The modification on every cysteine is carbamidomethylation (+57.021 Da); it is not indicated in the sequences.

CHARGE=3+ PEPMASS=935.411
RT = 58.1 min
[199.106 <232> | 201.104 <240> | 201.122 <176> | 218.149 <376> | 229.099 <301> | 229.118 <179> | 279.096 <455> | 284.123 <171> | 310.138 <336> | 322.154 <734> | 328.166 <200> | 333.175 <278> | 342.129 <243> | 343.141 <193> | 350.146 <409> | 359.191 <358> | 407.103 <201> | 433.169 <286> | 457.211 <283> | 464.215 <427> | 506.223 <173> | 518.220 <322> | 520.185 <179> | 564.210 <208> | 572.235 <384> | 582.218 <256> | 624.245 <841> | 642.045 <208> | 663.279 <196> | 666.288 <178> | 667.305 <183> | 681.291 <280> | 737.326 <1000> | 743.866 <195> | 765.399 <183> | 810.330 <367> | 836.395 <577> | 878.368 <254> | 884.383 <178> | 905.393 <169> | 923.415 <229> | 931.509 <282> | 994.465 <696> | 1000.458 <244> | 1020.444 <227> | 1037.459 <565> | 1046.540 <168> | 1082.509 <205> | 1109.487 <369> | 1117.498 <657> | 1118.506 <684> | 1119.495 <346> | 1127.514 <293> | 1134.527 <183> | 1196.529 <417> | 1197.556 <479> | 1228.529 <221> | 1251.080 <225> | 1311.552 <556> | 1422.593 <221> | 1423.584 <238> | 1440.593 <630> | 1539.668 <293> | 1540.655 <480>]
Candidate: YDATMVEINPMVEDSDGTVLCMDAK (99%)
Modifications: only the fixed ones
Formula: C116H186N28O44S4
Matched intensity: 66%
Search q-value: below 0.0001
Measured neutral mass: 2803.211 Da
Order not shown by the fragments: Y1-D2, A3-M5, P10-M11, G17-T18, A24-K25
Fragment annotation:
[199.106 <232> (?) | 201.104 <240> (int(PM-CO)) | 201.122 <176> (y2-NH3+) | 218.149 <376> (y2+) | 229.099 <301> (int(PM)) | 229.118 <179> (int(VE)) | 279.096 <455> (b2+) | 284.123 <171> (?) | 310.138 <336> (?) | 322.154 <734> (?) | 328.166 <200> (int(PMV)) | 333.175 <278> (y3+) | 342.129 <243> (?) | 343.141 <193> (int(NPM)) | 350.146 <409> (?) | 359.191 <358> (?) | 407.103 <201> (int(CMD)) | 433.169 <286> (b4-H2O+) | 457.211 <283> (int(PMVE)) | 464.215 <427> (y4+) | 506.223 <173> (?) | 518.220 <322> (?) | 520.185 <179> (int(LCMD)) | 564.210 <208> (b5-H2O+) | 572.235 <384> (int(PMVED)) | 582.218 <256> (b5+) | 624.245 <841> (y5+) | 642.045 <208> (?) | 663.279 <196> (b6-H2O+) | 666.288 <178> (?) | 667.305 <183> (?) | 681.291 <280> (b6+) | 737.326 <1000> (y6+) | 743.866 <195> (?) | 765.399 <183> (?) | 810.330 <367> (b7+) | 836.395 <577> (y7+) | 878.368 <254> (?) | 884.383 <178> (y16++) | 905.393 <169> (b8-H2O+) | 923.415 <229> (b8+) | 931.509 <282> (?) | 994.465 <696> (y9+) | 1000.458 <244> (?) | 1020.444 <227> (b9-NH3+) | 1037.459 <565> (b9+) | 1046.540 <168> (?) | 1082.509 <205> (?) | 1109.487 <369> (y10+) | 1117.498 <657> (b10-NH3+) | 1118.506 <684> (b10-NH3+ isotope) | 1119.495 <346> (?) | 1127.514 <293> (?) | 1134.527 <183> (?) | 1196.529 <417> (y11+) | 1197.556 <479> (?) | 1228.529 <221> (?) | 1251.080 <225> (?) | 1311.552 <556> (y12+) | 1422.593 <221> (y13-H2O+) | 1423.584 <238> (y13-NH3+) | 1440.593 <630> (y13+) | 1539.668 <293> (y14+) | 1540.655 <480> (?)]

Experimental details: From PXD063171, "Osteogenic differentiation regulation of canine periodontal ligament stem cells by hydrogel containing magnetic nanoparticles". Source organism: Canis lupus lupus. Conditions of this sample: material: periodontal ligament stem cells. The protein sample was treated with trypsin for digestion. Mass spectrometer used: Q Exactive.